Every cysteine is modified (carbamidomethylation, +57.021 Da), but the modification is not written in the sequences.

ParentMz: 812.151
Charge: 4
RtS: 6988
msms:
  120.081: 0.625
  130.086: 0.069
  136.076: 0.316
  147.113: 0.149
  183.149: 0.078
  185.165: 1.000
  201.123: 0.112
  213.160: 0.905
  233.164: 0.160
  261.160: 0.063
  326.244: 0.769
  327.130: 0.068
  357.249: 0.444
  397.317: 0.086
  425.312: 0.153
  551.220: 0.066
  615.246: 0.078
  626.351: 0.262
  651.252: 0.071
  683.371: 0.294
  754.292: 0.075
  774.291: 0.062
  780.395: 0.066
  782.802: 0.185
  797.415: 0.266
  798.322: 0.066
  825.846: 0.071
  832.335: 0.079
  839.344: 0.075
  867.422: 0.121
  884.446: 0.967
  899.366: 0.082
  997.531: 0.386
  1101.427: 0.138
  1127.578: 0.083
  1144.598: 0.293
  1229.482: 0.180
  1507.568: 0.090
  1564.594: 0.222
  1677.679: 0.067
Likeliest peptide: VILVPWDHDFTSDQYDGLFISNGPGDPIK - 90%
Modifications: none
Formula: C150H217N35O46
Monoisotopic mass: 3244.5717 Da
Share of listed intensity explained: 83%
Bond coverage: 11 of 28
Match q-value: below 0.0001
Protein's organism: Trichoplusia ni
Residues whose order the peaks leave open: V1-I2, P5-L18, P24-D26, P27-I28
Matched peaks: 120.081 [imm F], 130.086 [y1-NH3], 136.076 [imm Y], 147.113 [y1], 185.165 [a2], 201.123 [IS internal], 213.160 [b2], 233.164 [LF-CO internal], 261.160 [LF internal], 326.244 [b3], 327.130 [GPGD internal], 357.249 [y3], 397.317 [a4], 425.312 [b4], 626.351 [y6], 651.252 [PWDHD internal], 683.371 [y7], 780.395 [y8-NH3], 797.415 [y8], 798.322 [PWDHDF internal], 867.422 [y9-NH3], 884.446 [y9], 997.531 [y10], 1127.578 [y11-NH3], 1144.598 [y11]

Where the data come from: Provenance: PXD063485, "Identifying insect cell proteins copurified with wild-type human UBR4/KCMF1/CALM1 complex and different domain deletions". Biological source: Trichoplusia ni. Conditions of this sample: strain: High Five cells; material: purified recombinant human UBR4/KCMF1/CALM1 complex with copurified insect proteins; extract: HisTrap affinity and size-exclusion purification. The protease used was trypsin. Spectra from Orbitrap Exploris 480, fragmentation method HCD.